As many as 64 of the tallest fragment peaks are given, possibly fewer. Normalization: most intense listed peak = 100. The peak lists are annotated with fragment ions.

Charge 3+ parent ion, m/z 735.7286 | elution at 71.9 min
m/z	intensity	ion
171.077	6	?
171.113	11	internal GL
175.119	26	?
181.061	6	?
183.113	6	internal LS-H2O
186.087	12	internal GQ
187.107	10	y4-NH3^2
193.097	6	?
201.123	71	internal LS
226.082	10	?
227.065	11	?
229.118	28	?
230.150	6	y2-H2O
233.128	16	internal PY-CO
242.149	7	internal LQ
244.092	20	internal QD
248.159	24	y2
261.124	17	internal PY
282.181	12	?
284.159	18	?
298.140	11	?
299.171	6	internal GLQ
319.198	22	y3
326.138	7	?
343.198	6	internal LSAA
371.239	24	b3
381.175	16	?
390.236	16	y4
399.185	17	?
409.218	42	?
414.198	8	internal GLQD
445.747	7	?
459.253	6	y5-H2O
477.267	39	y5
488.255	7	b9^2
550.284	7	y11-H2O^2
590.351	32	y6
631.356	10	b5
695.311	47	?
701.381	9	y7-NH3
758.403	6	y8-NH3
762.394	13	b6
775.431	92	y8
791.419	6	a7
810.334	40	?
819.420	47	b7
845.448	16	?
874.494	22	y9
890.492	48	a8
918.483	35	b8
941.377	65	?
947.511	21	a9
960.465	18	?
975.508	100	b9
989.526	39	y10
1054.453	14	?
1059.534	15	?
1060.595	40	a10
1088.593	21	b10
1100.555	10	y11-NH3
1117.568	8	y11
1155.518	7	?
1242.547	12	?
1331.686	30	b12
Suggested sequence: ITRPYMGVGLQDVGQLSAATK 0.99
Calculated mass: 2204.1623 Da; Precursor error: +0.7 ppm; Share of listed intensity explained: 67%; Cleavages seen: 15 of 20; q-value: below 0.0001; From protein: PDZ domain protein (BG04_824, A0A0B6AMH7); Location: 315-335; Precursor neutral mass: 2204.164 Da; Order not shown by the fragments: I1-R3, P4-Y5, G14-Q15, T20-K21
Probably co-isolated: DISTLMDNGDAYR (2+), giving y1 175.119, b2 229.118, y3 409.218, y6 695.311, y7 810.334, y8 941.377, y11 1242.547

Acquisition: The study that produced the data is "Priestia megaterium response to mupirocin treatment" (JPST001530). The analysed material came from Priestia megaterium NBRC 15308 = ATCC 14581. Conditions of this sample: strain: NBRC 15308 (ATCC 14581). Cleaved with trypsin. Mass spectrometer used: Q Exactive.